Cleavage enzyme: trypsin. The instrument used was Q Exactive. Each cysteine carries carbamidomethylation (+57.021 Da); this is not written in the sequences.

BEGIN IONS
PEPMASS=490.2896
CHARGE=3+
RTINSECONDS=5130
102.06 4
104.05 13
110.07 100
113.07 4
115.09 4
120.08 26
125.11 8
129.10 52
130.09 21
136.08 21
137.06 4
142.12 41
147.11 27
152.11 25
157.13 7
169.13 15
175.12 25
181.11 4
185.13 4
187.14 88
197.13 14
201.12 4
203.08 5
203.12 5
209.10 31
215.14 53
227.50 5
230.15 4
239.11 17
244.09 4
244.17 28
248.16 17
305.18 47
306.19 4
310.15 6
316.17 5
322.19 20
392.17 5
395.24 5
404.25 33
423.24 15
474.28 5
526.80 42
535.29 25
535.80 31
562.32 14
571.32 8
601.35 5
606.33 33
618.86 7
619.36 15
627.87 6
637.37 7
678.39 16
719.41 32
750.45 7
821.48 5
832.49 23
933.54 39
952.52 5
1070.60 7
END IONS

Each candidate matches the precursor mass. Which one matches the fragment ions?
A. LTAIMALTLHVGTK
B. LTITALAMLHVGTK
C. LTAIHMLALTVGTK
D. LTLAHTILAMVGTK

The answer is D. The matched b and y ions number 9 for A, 8 for B, 10 for C and 17 for D.

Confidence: 99%
Explained peaks:
- 104.05: immonium M
- 110.07: immonium H
- 129.10: y1-H2O
- 130.09: y1-NH3
- 147.11: y1
- 157.13: int LA-CO
- 181.11: int AH-CO
- 185.13: int LA
- 187.14: a2
- 197.13: b2-H2O
- 203.08: int AM
- 209.10: int AH
- 215.14: b2
- 230.15: y2-H2O
- 239.11: int HT
- 248.16: y2
- 305.18: y3
- 310.15: int AHT
- 316.17: int LAM
- 322.19: int LAH
- 404.25: y4
- 423.24: int TLAH
- 526.80: y10-H2O^2
- 535.29: y5
- 535.80: y10^2
- 562.32: y11-H2O^2
- 571.32: y11^2
- 606.33: y6
- 618.86: y12-H2O^2
- 619.36: b6-H2O
- 627.87: y12^2
- 637.37: b6
- 678.39: y13^2
- 719.41: y7
- 750.45: b7
- 832.49: y8
- 933.54: y9
- 1070.60: y10